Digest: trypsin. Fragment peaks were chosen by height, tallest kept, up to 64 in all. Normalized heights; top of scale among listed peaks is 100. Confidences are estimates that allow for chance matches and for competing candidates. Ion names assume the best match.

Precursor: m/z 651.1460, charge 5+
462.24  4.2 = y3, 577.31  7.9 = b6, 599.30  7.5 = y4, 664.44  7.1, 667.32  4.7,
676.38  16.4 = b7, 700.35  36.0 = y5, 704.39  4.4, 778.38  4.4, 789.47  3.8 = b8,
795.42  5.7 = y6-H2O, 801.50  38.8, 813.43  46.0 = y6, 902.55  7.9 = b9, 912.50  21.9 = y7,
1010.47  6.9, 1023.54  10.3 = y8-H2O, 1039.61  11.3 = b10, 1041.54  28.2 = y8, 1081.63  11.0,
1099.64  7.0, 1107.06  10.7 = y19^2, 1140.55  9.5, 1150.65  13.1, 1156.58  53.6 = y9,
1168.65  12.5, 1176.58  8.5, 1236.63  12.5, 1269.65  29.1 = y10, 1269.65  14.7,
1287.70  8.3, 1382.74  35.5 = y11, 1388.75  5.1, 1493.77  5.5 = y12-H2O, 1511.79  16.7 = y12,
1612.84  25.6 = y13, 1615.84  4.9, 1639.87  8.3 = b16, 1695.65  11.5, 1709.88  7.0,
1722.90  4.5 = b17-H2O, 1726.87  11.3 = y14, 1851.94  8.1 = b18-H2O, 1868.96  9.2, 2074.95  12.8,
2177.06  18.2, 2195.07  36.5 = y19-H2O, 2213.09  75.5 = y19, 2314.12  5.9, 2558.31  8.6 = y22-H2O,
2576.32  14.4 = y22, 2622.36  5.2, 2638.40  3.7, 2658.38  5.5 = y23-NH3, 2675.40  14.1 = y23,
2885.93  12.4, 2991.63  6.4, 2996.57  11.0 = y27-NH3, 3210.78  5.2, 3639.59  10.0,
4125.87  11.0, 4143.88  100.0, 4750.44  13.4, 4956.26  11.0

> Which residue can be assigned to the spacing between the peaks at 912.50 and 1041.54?
That is a gap of 129.04, so it matches glutamate (E) (residue mass 129.04).

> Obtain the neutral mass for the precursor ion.
Applying (m/z − 1.00728) × 5 yields 3250.694 Da.

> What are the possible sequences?
  THPGAIVLLHPNSSTNTEILDEVLTHWEK: firm, 99%

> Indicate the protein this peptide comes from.
Delta-lactam-biosynthetic de-N-acteylase (CD630_14300, Q18BV2), residues 231 to 259.

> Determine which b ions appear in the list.
b6, b7, b8, b9, b10 and b16.

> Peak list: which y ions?
y3, y4, y5, y6, y7, y8, y9, y10, y11, y12, y13, y14, y19, y22 and y23.